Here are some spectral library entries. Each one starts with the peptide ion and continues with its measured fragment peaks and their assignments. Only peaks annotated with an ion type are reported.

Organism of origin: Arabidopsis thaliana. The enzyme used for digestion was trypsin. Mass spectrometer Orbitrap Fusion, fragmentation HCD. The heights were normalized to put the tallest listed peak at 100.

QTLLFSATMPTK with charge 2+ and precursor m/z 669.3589
101.070	5	a1
104.052	4	immonium M
120.080	11	immonium F
129.102	6	y1-H2O
147.112	13	y1
199.107	8	internal PT
199.180	4	internal LL-CO
202.118	11	a2
212.102	28	b2-H2O
213.087	5	b2-NH3
215.139	4	internal TL
227.175	4	internal LL
230.113	31	b2
233.164	11	internal LF-CO
248.159	11	y2
261.159	7	internal LF
325.186	25	b3-H2O
326.172	8	b3-NH3
327.202	10	y3-H2O
343.196	14	b3
345.212	100	y3
438.270	11	b4-H2O
439.258	16	b4-NH3
476.253	15	y4
577.300	11	y5
648.336	14	y6
735.368	42	y7
844.448	5	b8-H2O
882.435	40	y8
995.518	14	y9
1108.601	6	y10
ID confidence: 0.99